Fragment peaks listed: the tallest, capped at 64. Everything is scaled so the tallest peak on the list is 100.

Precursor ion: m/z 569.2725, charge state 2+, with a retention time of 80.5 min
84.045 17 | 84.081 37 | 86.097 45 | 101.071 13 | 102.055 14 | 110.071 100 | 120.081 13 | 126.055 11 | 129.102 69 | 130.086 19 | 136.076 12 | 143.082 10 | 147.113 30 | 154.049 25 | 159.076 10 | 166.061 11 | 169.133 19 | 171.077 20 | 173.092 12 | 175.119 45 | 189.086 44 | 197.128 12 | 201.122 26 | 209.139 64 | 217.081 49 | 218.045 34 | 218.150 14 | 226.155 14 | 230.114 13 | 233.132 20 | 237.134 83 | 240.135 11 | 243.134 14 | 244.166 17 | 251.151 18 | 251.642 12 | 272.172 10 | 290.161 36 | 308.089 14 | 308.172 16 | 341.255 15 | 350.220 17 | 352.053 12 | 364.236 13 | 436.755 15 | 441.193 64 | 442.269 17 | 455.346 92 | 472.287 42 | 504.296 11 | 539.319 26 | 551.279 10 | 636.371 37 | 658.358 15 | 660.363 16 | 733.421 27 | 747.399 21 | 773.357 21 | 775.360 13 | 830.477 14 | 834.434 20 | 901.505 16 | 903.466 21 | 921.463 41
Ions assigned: 175.119 is y1, 472.287 is y4, 660.363 is y6, 747.399 is y7, 834.434 is y8, 921.463 is y9, 217.081 is b2, 189.086 is a2, 84.045 is imm E-H2O, 86.097 is imm L/I, 102.055 is imm E
Top hit: SESSSSTPLSR 99%
Chemical formula: C44H76N14O21
Precursor error: -0.4 ppm
Intensity explained: 21%
Cleavages seen: 6 of 10
From protein: Zinc finger protein 704 (znf704, Q1LY51)
Protein positions: 368-378
Measured neutral mass: 1136.530 Da
Further peaks fit a co-eluting peptide: HVAPPPPPPTK (2+), giving 147.113 is y1, 237.134 is b2, 308.172 is b3, 442.269 is y4, 539.319 is y5, 636.371 is y6, 733.421 is y7, 830.477 is y8

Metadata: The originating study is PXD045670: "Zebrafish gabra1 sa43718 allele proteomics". The sample originates from Danio rerio. Sample conditions: material: whole brain homogenate. Digest: trypsin. The experiment used Q Exactive as its mass spectrometer.